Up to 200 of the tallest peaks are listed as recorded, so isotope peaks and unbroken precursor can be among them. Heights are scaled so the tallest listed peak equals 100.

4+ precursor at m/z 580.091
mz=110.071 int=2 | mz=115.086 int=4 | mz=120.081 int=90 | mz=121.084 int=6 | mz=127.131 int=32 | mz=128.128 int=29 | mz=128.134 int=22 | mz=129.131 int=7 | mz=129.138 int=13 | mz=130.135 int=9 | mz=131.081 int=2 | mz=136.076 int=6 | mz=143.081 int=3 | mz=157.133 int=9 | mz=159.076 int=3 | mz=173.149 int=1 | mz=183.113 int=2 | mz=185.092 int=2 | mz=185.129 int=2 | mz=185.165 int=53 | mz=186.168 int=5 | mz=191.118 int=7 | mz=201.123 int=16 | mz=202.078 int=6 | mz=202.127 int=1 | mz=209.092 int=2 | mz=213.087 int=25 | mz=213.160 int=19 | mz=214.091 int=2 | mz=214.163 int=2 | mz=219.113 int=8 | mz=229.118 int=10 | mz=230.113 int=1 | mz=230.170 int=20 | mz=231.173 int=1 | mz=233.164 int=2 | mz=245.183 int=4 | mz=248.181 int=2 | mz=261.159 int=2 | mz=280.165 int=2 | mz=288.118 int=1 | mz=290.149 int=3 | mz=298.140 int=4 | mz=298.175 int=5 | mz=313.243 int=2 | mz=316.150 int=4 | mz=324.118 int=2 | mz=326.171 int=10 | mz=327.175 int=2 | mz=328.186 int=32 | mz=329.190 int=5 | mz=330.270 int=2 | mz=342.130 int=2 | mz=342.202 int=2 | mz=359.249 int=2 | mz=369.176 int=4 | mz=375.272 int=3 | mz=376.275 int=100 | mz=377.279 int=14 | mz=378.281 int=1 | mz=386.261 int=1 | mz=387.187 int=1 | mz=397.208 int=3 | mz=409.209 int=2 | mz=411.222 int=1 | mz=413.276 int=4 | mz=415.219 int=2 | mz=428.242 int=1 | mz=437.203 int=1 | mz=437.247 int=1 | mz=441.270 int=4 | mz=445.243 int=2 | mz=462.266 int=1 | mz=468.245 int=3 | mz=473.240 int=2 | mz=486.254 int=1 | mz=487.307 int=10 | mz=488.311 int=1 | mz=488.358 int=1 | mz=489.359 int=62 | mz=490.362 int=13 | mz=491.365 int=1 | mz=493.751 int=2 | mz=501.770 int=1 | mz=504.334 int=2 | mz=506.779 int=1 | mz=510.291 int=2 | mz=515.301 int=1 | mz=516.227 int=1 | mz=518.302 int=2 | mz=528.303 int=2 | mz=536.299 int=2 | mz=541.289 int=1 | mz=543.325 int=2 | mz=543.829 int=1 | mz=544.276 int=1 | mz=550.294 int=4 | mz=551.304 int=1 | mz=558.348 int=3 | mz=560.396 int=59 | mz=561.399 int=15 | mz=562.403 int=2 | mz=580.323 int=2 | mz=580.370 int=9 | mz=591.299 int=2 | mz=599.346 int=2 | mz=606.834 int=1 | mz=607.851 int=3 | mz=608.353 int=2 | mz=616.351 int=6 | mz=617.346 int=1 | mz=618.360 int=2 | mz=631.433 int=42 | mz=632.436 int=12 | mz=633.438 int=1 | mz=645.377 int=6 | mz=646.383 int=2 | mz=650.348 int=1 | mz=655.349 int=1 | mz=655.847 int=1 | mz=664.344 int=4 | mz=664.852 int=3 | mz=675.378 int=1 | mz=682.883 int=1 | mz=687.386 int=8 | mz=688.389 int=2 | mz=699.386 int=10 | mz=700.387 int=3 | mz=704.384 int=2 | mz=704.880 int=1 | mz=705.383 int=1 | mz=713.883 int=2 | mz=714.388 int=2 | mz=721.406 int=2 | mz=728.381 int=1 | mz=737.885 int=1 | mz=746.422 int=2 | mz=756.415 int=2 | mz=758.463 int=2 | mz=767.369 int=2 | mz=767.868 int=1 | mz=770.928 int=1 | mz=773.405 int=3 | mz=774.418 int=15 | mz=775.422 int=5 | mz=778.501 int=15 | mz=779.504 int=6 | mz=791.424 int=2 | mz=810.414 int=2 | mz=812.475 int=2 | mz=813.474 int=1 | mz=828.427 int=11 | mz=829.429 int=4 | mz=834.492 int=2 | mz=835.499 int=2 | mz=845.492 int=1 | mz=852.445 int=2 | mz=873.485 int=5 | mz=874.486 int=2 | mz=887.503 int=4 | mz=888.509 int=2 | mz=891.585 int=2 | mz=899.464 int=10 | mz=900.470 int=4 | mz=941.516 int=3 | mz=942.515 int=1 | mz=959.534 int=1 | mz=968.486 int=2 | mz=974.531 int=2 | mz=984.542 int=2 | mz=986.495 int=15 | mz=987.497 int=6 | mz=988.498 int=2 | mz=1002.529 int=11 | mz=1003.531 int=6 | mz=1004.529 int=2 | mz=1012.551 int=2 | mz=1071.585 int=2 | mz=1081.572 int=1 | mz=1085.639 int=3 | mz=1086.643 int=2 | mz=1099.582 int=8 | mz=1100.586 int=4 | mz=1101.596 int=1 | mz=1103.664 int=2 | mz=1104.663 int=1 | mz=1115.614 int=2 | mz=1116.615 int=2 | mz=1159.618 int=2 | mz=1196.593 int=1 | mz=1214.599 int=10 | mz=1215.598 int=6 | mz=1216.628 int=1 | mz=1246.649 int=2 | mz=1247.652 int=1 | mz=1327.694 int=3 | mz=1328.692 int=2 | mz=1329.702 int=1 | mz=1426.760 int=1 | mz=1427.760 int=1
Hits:
1) VIDLSAEK[TMT6plex]EPDIFAAIK[TMT6plex] | very strong, 99%
Mods: a TMT 6/10/11-plex tag on K8 and a TMT 6/10/11-plex tag on K17
Bond coverage: 14 of 16
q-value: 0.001
Protein match: Phosphoenolpyruvate carboxykinase (ATP) (pckA, A0A411DR61)
Measured neutral mass: 2316.335 Da
Residues whose order the peaks leave open: V1-I2, P10-D11
Identified fragments: int(AA-CO) (115.086), F immonium (120.081), F immonium isotope (121.084), reporter (127.131), reporter (128.128), reporter (128.134), reporter (129.131), reporter (129.138), reporter (130.135), int(SA-CO) (131.081), int(AA) (143.081), int(AI-CO) (157.133), int(SA) (159.076), int(LS-H2O) (183.113), int(PD-CO) (185.092), int(AI) (185.129), a2+ (185.165), a2+ isotope (186.168), int(FA-CO) (191.118), int(LS) (201.123), int(LS) isotope (202.127), int(PD) (213.087), b2+ (213.160), int(PD) isotope (214.091), b2+ isotope (214.163), int(FA) (219.113), int(ID) (229.118), whole tag (230.170), whole tag isotope (231.173), int(IF-CO) (233.164), y2++ (245.183), int(IF) (261.159), int(SAE) (288.118), int(FAA) (290.149), int(DLS-H2O) (298.140), int(DLS) (316.150), int(EPD-H2O) (324.118), int(PDI) (326.171), int(PDI) isotope (327.175), b3+ (328.186), b3+ isotope (329.190), int(EPD) (342.130), int(IDL) (342.202), y1-NH3+ (359.249), y1+ (376.275), y1+ isotope (377.279), y1+ 2nd isotope (378.281), int(DLSA) (387.187), a4+ (413.276), b4+ (441.270), int(PDIF) (473.240), int(EK[TMT6plex]) (487.307), int(EK[TMT6plex]) isotope (488.311), y2+ (489.359), y2+ isotope (490.362), y2+ 2nd isotope (491.365), b5-H2O+ (510.291), b5+ (528.303), b8++ (543.325), b8++ isotope (543.829), int(PDIFA) (544.276), int(AEK[TMT6plex]) (558.348), y3+ (560.396), y3+ isotope (561.399), y3+ 2nd isotope (562.403), b6+ (599.346), int(EK[TMT6plex]E) (616.351), y4+ (631.433), y4+ isotope (632.436), y4+ 2nd isotope (633.438), int(SAEK[TMT6plex]) (645.377), int(SAEK[TMT6plex]) isotope (646.383), int(AEK[TMT6plex]E) (687.386), int(AEK[TMT6plex]E) isotope (688.389), int(K[TMT6plex]EPD) (699.386), a7+ (700.387), b11++ (713.883), b11++ isotope (714.388), b7+ (728.381), y5+ (778.501), y5+ isotope (779.504), y6+ (891.585), b8+ (1085.639), b8+ isotope (1086.643), y8+ (1103.664), y8+ isotope (1104.663), b11+ (1426.760), b11+ isotope (1427.760)

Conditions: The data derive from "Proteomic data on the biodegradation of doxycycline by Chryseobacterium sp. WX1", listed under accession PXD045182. Organism(s): Chryseobacterium sp. P567. Sample conditions: strain: WX1; material: cells; time: 24 h; medium: doxycycline degradation medium. The digesting enzyme was trypsin. The measurements used Orbitrap Exploris 480 as the mass spectrometer and HCD for fragmentation.